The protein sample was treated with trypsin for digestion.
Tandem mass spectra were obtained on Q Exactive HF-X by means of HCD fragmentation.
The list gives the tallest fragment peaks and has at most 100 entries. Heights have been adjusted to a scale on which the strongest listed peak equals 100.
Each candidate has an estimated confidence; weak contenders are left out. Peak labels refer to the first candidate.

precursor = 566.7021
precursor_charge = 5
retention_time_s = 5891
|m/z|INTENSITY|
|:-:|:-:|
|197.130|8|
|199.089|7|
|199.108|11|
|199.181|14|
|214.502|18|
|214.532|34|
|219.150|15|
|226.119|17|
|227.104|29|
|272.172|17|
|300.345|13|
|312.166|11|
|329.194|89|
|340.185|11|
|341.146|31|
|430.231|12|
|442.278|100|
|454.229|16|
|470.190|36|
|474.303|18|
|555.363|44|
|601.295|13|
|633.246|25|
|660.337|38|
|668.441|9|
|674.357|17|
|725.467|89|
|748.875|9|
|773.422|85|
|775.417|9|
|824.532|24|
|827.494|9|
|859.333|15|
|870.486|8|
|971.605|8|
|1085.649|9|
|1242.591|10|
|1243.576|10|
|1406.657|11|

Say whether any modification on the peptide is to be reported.
No modification to report.

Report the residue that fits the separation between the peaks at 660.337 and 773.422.
The match is leucine or isoleucine (L/I): gap 113.085, residue mass 113.084.

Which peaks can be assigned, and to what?
y2 +PR: 272.172
y3 +G: 329.194
y4 +I: 442.278
y5 +L: 555.363
y6 +L: 668.441
y7 +G: 725.467
y8 +V: 824.532
y9 +F: 971.605
y10 +N: 1085.649
b4: 430.231
b6 +VM: 660.337
b7 +I: 773.422
b8 +P: 870.486
b11 +QDE: 1242.591
y3-NH3: 312.166
PE-CO internal: 199.108
PQ internal: 226.119
PE internal: 227.104
PEI internal: 340.185
PQD internal: 341.146
IPQD internal: 454.229
PQDE internal: 470.190
PEINF internal: 601.295

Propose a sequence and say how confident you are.
VSDKVMIPQDEYPEINFVGLLIGPR (0.99)

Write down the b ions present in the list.
b4, b6, b7, b8 and b11.

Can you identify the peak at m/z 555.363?
m/z 555.363, ion y5, the last 5 residues (LIGPR), charge 1+.